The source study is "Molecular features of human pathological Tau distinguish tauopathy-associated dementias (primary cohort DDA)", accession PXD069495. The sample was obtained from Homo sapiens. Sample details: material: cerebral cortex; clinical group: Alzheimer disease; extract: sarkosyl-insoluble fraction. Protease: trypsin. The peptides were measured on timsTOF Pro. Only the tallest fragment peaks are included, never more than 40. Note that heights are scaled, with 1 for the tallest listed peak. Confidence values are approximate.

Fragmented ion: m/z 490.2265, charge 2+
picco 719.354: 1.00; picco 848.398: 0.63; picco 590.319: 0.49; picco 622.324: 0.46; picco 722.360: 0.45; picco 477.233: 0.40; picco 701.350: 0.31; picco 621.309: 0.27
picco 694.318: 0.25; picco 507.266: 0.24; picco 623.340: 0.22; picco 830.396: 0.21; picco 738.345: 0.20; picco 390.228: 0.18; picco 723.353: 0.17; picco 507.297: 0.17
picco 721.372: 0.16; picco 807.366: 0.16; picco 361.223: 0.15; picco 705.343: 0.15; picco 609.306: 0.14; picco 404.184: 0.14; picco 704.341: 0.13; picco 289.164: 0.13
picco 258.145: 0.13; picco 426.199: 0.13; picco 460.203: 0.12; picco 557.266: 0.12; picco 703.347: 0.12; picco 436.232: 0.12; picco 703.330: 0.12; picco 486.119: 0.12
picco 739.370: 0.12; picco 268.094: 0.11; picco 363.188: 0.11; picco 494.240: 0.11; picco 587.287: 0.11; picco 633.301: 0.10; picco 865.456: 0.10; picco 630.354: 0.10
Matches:
* MEELNSEK [0.99]
Modifications: none
Precursor mass error: +5.7 ppm
Intensity explained: 40%
Backbone bonds with an ion: 5 of 7
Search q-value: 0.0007
Protein match: Glycogen debranching enzyme (AGL, P35573)
Position in protein: 378-385
Protein's organism: Homo sapiens
Measured neutral mass: 978.438 Da
Order not fixed by the main ion series: S6-K8
Peak identities:
363.188: y3
477.233: y4
590.319: y5
719.354: y6
848.398: y7
258.145: y2-H2O
460.203: y4-NH3
701.350: y6-H2O
830.396: y7-H2O